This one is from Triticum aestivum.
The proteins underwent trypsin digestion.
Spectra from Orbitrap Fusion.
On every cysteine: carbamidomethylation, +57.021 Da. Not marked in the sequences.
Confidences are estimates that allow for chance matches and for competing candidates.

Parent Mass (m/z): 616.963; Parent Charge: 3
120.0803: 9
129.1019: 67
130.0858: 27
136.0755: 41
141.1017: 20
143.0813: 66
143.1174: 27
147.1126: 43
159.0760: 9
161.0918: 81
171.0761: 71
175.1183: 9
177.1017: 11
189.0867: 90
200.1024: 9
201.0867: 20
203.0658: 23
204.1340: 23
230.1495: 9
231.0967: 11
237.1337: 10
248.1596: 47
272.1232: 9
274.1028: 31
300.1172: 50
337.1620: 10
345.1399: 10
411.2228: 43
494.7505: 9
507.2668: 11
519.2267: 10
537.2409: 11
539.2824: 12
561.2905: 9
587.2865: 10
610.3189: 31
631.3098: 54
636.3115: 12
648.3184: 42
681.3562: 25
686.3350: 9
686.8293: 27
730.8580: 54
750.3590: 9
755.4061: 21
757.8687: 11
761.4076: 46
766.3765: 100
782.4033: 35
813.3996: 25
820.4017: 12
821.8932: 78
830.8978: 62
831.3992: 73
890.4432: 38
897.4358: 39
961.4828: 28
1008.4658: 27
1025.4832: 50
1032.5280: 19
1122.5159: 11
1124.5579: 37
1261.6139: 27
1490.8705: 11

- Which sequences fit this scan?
  STEAAQHVQDTAAQYTK (confident)

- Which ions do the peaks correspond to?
  766.3765 → y(14) 2+
189.0867 → b(2)
161.0918 → a(2)
821.8932 → y(15)-H2O 2+
831.3992 → y(15) 2+ isotope
171.0761 → b(2)-H2O
129.1019 → y(1)-H2O
143.0813 → AA internal
830.8978 → y(15) 2+
631.3098 → y(11) 2+
730.8580 → y(13) 2+
300.1172 → b(3)-H2O
1025.4832 → y(9)
248.1596 → y(2)
147.1126 → y(1)
411.2228 → y(3)
136.0755 → imm Y
897.4358 → y(8)
1124.5579 → y(10)
782.4033 → y(7)
610.3189 → y(5)
686.8293 → y(12)-NH3 2+
130.0858 → y(1)-NH3
1261.6139 → y(11)
1008.4658 → y(9)-NH3
681.3562 → y(6)
201.0867 → EA internal
539.2824 → y(4)
231.0967 → TE internal
757.8687 → y(14)-NH3 2+
345.1399 → QDT internal
237.1337 → HV internal
337.1620 → AQH internal
200.1024 → AQ internal
686.3350 → y(12)-H2O 2+
230.1495 → y(2)-H2O
272.1232 → EAA internal

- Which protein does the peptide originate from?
  Group 3 late embryogenesis abundant protein (E9NVM6), residues 111 to 127 (shared; other genes: 4).

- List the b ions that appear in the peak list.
  b2.